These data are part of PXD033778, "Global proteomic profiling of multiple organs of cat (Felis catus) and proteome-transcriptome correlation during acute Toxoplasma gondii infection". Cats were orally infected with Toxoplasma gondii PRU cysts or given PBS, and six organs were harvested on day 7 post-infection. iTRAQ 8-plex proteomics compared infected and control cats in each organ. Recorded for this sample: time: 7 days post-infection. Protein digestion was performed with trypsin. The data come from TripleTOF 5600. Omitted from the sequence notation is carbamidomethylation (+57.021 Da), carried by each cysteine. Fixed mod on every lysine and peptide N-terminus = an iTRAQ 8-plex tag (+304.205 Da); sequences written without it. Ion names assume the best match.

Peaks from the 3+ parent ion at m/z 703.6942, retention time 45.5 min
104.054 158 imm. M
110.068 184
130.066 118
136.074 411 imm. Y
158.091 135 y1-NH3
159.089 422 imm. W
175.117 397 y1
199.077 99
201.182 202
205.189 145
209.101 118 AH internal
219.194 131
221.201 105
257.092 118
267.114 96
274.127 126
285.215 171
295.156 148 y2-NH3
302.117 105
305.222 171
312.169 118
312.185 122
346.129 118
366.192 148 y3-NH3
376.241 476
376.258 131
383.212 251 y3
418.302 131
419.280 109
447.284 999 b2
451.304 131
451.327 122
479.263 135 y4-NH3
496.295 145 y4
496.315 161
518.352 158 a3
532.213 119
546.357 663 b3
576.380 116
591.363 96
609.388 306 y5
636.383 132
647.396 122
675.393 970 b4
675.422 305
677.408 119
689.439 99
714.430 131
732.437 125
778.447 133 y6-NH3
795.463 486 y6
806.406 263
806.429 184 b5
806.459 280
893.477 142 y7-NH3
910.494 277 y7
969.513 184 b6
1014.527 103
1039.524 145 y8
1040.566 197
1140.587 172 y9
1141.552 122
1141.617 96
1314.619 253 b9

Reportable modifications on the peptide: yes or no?
No, none.

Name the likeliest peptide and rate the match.
AAVEMYTEDWIIAHR
Certainty: 0.99

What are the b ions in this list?
b2, b3, b4, b5, b6 and b9.

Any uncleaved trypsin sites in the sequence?
No.